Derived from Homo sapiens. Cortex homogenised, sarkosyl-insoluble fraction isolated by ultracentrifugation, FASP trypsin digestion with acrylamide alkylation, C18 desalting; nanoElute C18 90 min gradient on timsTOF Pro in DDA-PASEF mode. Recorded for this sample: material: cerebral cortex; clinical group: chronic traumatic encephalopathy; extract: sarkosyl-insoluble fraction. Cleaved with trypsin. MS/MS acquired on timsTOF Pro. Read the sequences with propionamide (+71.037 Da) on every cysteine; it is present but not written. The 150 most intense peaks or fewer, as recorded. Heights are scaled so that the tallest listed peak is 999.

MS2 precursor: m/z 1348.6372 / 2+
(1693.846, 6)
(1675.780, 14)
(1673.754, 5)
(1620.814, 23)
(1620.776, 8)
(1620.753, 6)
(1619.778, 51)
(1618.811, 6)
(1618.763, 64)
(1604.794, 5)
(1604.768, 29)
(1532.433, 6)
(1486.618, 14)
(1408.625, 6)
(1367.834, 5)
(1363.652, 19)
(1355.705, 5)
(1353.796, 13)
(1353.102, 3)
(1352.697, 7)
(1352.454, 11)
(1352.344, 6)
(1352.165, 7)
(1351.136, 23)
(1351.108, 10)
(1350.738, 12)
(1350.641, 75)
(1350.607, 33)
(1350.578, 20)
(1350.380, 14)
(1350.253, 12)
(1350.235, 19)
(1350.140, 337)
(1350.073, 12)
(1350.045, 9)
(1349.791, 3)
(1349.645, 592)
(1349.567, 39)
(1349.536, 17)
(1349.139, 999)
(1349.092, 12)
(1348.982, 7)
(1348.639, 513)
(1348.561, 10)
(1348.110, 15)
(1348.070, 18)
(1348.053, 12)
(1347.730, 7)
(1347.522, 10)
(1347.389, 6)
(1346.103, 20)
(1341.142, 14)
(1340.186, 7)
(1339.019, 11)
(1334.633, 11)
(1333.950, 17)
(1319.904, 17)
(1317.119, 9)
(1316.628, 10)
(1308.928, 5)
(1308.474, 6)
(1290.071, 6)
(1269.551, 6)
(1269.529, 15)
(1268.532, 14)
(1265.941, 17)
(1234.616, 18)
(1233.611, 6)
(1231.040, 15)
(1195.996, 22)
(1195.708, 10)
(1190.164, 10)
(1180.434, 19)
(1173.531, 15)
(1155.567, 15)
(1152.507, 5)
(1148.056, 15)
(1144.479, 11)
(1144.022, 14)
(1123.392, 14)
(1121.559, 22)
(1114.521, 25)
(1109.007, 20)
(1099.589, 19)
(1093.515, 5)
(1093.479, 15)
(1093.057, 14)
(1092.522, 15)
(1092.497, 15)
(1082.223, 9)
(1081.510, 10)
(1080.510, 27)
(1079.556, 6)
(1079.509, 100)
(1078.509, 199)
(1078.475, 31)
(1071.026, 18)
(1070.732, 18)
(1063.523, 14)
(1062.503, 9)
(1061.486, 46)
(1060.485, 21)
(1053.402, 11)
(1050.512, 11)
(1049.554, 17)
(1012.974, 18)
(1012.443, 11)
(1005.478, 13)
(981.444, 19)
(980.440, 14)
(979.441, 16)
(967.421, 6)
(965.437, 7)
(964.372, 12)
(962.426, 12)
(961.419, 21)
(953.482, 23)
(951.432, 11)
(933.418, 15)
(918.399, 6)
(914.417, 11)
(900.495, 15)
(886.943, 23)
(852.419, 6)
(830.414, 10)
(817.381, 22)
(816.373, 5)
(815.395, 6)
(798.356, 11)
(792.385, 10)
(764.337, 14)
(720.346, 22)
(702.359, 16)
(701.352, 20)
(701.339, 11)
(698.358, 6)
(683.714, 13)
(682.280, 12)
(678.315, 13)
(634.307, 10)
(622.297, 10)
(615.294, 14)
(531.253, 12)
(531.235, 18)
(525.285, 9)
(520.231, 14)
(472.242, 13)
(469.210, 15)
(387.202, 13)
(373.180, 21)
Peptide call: TEATQGLDYVPSAGTISPTSSLEEDK
Chance of being right: 90%
Elemental formula: C114H182N28O47
Theoretical neutral mass: 2695.2712 Da
Protein: Microtubule-associated protein 1A (MAP1A, P78559)
Residues: 880-905
Assignments: p++ iso1 = 1349.139, p++ iso2 = 1349.645, p++ = 1348.639, b10 = 1078.509, b10 iso1 = 1079.509, y16 = 1618.763, y16 iso1 = 1619.778, b10-NH3 = 1061.486, b16 = 1604.768, b10 iso2 = 1080.510, y6 = 720.346, y3-H2O = 373.180, b9-H2O = 961.419, b10-H2O = 1060.485, b7 = 701.352, y13 = 1363.652, b5 = 531.235, b7 iso1 = 702.359, b9 = 979.441, y10 = 1092.497, y4 = 520.231, y5-H2O = 615.294, b9 iso1 = 980.440, y9 = 1005.478, b9-H2O iso1 = 962.426, b8-H2O = 798.356, a10 = 1050.512, b10 iso3 = 1081.510, b13-NH3 = 1316.628, y16 iso2 = 1620.776, y24++ = 1233.611, b8 = 816.373